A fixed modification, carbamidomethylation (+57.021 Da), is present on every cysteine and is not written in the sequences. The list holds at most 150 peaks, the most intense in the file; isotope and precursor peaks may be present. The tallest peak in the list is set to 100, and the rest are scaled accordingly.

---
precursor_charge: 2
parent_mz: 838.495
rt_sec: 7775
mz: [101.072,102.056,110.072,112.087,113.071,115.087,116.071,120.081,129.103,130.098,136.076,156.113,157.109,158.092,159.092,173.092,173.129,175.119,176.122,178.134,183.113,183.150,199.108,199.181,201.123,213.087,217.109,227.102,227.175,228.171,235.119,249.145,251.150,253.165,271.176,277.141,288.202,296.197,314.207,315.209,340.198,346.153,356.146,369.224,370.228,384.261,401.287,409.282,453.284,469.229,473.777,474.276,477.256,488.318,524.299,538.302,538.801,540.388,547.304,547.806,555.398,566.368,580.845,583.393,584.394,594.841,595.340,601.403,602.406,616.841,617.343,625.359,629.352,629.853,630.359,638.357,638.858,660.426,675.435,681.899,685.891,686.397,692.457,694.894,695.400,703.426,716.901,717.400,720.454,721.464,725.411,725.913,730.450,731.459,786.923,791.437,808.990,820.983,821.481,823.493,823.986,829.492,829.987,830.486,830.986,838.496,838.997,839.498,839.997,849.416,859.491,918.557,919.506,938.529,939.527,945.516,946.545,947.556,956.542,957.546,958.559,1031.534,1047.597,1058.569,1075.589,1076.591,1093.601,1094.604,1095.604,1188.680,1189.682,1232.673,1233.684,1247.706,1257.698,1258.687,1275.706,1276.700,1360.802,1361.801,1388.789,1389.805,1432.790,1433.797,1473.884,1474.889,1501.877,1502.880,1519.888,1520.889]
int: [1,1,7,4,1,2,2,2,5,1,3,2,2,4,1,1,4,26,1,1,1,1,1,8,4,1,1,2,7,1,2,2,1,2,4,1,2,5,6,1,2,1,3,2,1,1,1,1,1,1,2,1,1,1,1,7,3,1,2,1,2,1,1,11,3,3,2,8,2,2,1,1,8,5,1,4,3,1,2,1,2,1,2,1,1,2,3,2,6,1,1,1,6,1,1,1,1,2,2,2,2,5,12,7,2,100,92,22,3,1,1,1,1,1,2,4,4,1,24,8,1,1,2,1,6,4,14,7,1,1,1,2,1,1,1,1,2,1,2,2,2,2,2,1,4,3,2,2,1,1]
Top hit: LLSIRHPEELSLLR, almost certain
Mods: none; Elemental formula: C75H130N22O21; Matched intensity: 89%; Cleavages seen: 12 of 13; Protein match: Fermitin family homolog 3 (FERMT3, Q86UX7); Position in protein: 130-143; Neutral mass: 1674.975 Da
Peak identities:
102.056: Imm-E
110.072: Imm-H
112.087: Imm-R-NH3
157.109: y1-H2O+
158.092: y1-NH3+
173.129: internal LS-CO
175.119: y1+
176.122: y1+ 13C
183.113: internal LS-H2O
199.108: internal PE-CO
199.181: a2+
201.123: internal LS
227.102: internal PE
227.175: b2+
235.119: internal HP
271.176: y2-NH3+
288.202: y2+
296.197: b3-H2O+
314.207: b3+
315.209: b3+ 13C
356.146: internal PEE
384.261: y3-NH3+
401.287: y3+
409.282: b4-H2O+
469.229: internal PEEL
473.777: b8++
474.276: b8++ 13C
488.318: y4+
538.302: b9++
538.801: b9++ 13C
547.304: y9++
547.806: y9++ 13C
555.398: a5+
566.368: b5-NH3+
583.393: b5+
584.394: b5+ 13C
594.841: b10++
595.340: b10++ 13C
601.403: y5+
602.406: y5+ 13C
616.841: y10-NH3++
617.343: y10-NH3++ 13C
625.359: y10++
629.352: b11-H2O++
629.853: b11-H2O++ 13C
630.359: b11-H2O++ 13C2
638.357: b11++
638.858: b11++ 13C
681.899: y11++
685.891: b12-H2O++
686.397: b12-H2O++ 13C
692.457: a6+
694.894: b12++
695.400: b12++ 13C
703.426: b6-NH3+
716.901: y12-NH3++
717.400: y12-NH3++ 13C
720.454: b6+
721.464: b6+ 13C
725.411: y12++
725.913: y12++ 13C
730.450: y6+
731.459: y6+ 13C
829.492: parent-H2O++
829.987: parent-NH3++
830.486: parent-NH3++ 13C
830.986: parent-NH3++ 13C2
838.496: parent++
838.997: parent++ 13C
839.498: parent++ 13C2
839.997: parent++ 13C3
859.491: y7+
918.557: a8+
938.529: y8-H2O+
946.545: b8+
947.556: b8+ 13C
956.542: y8+
957.546: y8+ 13C
1047.597: a9+
1058.569: b9-NH3+
1075.589: b9+
1076.591: b9+ 13C
1093.601: y9+
1094.604: y9+ 13C
1095.604: y9+ 13C2
1188.680: b10+
1189.682: b10+ 13C
1232.673: y10-NH3+
1233.684: y10-NH3+ 13C
1247.706: a11+
1257.698: b11-H2O+
1275.706: b11+
1276.700: b11+ 13C
1360.802: a12+
1361.801: a12+ 13C
1388.789: b12+
1432.790: y12-NH3+
1433.797: y12-NH3+ 13C
1473.884: a13+
1474.889: a13+ 13C
1501.877: b13+
1502.880: b13+ 13C

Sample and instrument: The sample derives from Homo sapiens. Recorded for this sample: material: peripheral blood mononuclear cells; treatment: untreated control; extract: cytoplasmic proteins; method: LC-MS/MS, Q Exactive. Enzyme used for proteolysis: trypsin. Fragmentation was done with HCD.